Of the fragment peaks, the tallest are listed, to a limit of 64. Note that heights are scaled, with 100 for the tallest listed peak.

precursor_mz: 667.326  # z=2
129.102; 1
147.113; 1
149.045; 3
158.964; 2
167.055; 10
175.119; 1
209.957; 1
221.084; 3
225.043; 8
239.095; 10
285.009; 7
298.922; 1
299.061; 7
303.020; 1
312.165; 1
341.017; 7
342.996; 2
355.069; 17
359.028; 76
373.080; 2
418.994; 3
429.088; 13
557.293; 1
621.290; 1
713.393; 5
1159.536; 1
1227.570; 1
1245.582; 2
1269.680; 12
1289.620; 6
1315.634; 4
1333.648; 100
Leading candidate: unidentified
Precursor neutral mass: 1332.637 Da

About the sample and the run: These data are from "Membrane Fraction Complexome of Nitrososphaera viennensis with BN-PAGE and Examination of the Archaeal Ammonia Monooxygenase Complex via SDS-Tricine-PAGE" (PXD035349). Biological source: Nitrososphaera viennensis EN76. Conditions of this sample: strain: EN76; material: membrane fraction; medium: freshwater medium with ammonium chloride and pyruvate; setting: continuous bioreactor culture; extract: n-dodecyl-beta-D-maltoside solubilised membrane proteins, gel bands. Digest: trypsin. Which instrument? Q Exactive HF. These are deconvoluted peaks, so an ion of higher charge, the precursor included, can appear at its 1+ m/z.